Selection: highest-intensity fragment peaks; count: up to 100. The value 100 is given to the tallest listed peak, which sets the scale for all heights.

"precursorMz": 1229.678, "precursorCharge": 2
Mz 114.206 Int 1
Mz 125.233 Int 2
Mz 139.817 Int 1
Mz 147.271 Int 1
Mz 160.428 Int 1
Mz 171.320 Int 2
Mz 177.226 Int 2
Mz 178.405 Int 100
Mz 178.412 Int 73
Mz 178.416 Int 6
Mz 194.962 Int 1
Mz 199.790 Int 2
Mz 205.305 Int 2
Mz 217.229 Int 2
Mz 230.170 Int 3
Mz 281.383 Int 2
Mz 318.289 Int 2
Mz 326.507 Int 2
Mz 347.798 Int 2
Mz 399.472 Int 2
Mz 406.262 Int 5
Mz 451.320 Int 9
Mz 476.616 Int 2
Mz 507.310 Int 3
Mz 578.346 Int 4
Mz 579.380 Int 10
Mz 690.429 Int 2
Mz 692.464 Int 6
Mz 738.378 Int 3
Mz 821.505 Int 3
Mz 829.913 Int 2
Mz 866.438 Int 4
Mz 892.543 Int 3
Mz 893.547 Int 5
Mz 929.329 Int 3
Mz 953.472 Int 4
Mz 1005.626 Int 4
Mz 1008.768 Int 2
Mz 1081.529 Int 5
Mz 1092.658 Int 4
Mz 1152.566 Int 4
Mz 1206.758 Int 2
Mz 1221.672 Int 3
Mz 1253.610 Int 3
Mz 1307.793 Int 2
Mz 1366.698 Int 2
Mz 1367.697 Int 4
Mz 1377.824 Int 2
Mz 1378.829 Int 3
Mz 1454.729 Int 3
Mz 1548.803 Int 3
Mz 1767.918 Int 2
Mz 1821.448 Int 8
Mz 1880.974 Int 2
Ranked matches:
* [TMTpro]-TTAC[Carbamidomethyl]QSQATLSLAEIQK[TMTpro] [firm]
PTMs: a TMTpro tag on the N-terminus, carbamidomethylation on C4 and a TMTpro tag on K17
Theoretical neutral mass: 2457.3394 Da
Intensity explained: 25%
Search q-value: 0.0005
Source protein: GRB10-interacting GYF protein 2 (GIGYF2, Q6Y7W6)
Location: 935-951
Observed mass: 2457.341 Da
What each peak is:
  579.380 y2+
  451.320 y1+
  692.464 y3+
  1081.529 b7+
  406.262 b1+
  1092.658 y7+
  1005.626 y6+
  953.472 b6+
  866.438 b5+
  578.346 b3+
  1152.566 b8+
  821.505 y4+
  1253.610 b9+
  892.543 y5+
  1378.829 y10+ M+1
  738.378 b4+
  1548.803 b12-H2O+
  507.310 b2+
  1366.698 b10+
  1377.824 y10+

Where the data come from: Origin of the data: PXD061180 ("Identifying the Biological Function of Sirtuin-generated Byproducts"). The sample was taken from Homo sapiens. Conditions of this sample: strain: HCT116; material: cell lysate; extract: soluble fraction after 48-58 °C heat gradient; multiplexed treatments: water control, O-acetyl-ADP-ribose, ADP-ribose, nicotinamide, NAD, AMP (1 mM each). The protein sample was treated with trypsin for digestion. Instrument: Orbitrap Fusion Lumos (fragmentation by HCD).